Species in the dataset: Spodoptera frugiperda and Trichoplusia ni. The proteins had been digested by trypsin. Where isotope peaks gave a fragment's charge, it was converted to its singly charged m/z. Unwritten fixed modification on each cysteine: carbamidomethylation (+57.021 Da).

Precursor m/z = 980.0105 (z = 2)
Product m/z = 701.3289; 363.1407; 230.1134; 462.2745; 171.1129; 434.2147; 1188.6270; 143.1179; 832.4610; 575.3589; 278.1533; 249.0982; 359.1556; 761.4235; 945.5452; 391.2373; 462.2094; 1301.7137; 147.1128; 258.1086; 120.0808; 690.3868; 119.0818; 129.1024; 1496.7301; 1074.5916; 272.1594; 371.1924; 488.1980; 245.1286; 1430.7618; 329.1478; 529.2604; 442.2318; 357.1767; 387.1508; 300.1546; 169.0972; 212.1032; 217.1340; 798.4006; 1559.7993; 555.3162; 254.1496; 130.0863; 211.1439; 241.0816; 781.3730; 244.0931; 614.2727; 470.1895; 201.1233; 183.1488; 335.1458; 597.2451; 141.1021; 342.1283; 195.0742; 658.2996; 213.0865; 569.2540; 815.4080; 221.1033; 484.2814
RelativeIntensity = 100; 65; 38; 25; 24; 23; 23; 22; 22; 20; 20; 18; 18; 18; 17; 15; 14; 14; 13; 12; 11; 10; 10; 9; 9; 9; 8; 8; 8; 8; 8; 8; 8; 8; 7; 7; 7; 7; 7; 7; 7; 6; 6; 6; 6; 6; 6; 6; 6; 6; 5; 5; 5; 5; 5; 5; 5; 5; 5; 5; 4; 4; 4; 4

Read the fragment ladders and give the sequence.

The neutral mass calculated from the precursor m/z 980.0105 and charge 2+ is 1958.006 Da.

Here is the y series, read from the C-terminus and starting from water plus a proton (19.018):
y1 147.1128: +128.0950 = K
y2 278.1533: +131.0405 = M
y3 391.2373: +113.0840 = L/I
y4 462.2745: +71.0372 = A
y5 575.3589: +113.0844 = L/I
y6 690.3868: +115.0279 = D
y7 761.4235: +71.0367 = A
y8 832.4610: +71.0375 = A
y9 945.5452: +113.0842 = L/I
y10 1074.5916: +129.0464 = E
y11 1188.6270: +114.0354 = N
y12 1301.7137: +113.0867 = L/I
y13 1430.7618: +129.0481 = E
y14 1559.7993: +129.0375 = E
Step from the last y ion to MH+: 399.21 = residues left unassigned

b ions, from the N-terminus, starting at a proton (1.007):
b2 171.1129: +170.1056 = possibly A + V, or G + L/I
b3 272.1594: +101.0465 = T
b5 529.2604: +257.1010 = possibly A + W, or C(+57.02) + P, or E + Q
b6 658.2996: +129.0392 = E

Given the precursor mass, the b ion at 272.1594 and the y ion at 1559.7993 break bonds that are 128.06 apart: Q

Result: [170.1056 Da]TQEELNELAADLALMK, incomplete where a mass is shown. L = Leu or Ile.

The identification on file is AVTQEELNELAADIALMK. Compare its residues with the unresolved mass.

170.1056 = AV (calculated 170.106)
Peptide mass: 1958.003 Da (calculated).

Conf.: confident, 99%
Fragment annotation: y1-H2O 129.10; y1-NH3 130.09; a2 143.12; y1 147.11; b2 171.11; b3-H2O 254.15; internal-AAD 258.11; b3 272.16; y2 278.15; internal-ADI 300.15; internal-ELN 357.18; internal-TQE 359.16; internal-LAAD 371.19; internal-QEE 387.15; y3 391.24; y4 462.27; internal-TQEE 488.20; b5 529.26; y5 575.36; b6 658.30; y6 690.39; y7 761.42; y8 832.46; y9 945.55; y10 1074.59; y11 1188.63; y12 1301.71; y13 1430.76; y14 1559.80